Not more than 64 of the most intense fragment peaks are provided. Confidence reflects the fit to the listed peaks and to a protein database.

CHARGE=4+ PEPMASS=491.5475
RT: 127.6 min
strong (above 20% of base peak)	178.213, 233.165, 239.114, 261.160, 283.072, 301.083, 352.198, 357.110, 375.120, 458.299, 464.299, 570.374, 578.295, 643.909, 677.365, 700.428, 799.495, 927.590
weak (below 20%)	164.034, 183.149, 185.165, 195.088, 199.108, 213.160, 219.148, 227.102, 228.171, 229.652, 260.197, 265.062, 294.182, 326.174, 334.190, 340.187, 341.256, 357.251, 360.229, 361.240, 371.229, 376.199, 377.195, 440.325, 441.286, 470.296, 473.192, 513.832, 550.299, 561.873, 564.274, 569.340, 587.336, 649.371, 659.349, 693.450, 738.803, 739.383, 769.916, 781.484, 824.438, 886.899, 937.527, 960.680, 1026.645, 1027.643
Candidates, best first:
1) THLPEVFLVKVLEPTLK: 0.99
Monoisotopic mass: 1962.1554 Da
Matched intensity: 73%
Cleavages seen: 12 of 16
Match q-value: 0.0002
Taxon: Macaca mulatta
Residues whose order the peaks leave open: T1-H2, P4-E5, P14-T15, L16-K17
Fragment annotation:
185.165: internal-LV-CO
199.108: internal-PT
213.160: internal-LV
227.102: internal-PE
228.171: internal-VK
229.652: y(4)++
233.165: internal-FL-CO
239.114: b(2)
260.197: y(2)
261.160: internal-FL
326.174: internal-PEV
334.190: b(3)-H2O
340.187: internal-LPE
341.256: internal-LVK
352.198: b(3)
360.229: internal-VFL
440.325: internal-LVKV
458.299: y(4)
464.299: y(8)++
470.296: internal-KVLE
513.832: y(9)++
550.299: a(5)
570.374: y(10)++
578.295: b(5)
587.336: y(5)
643.909: y(11)++
649.371: a(6)
659.349: b(6)-H2O
677.365: b(6)
693.450: y(12)++
700.428: y(6)
781.484: y(7)-H2O
799.495: y(7)
824.438: b(7)
927.590: y(8)

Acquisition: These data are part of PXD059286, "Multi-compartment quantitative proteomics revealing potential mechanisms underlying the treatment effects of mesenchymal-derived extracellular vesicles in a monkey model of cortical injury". The sample comes from Macaca mulatta. Proteins were subjected to digestion with trypsin. Fragmentation was carried out by HCD, with Orbitrap Fusion Lumos as the instrument.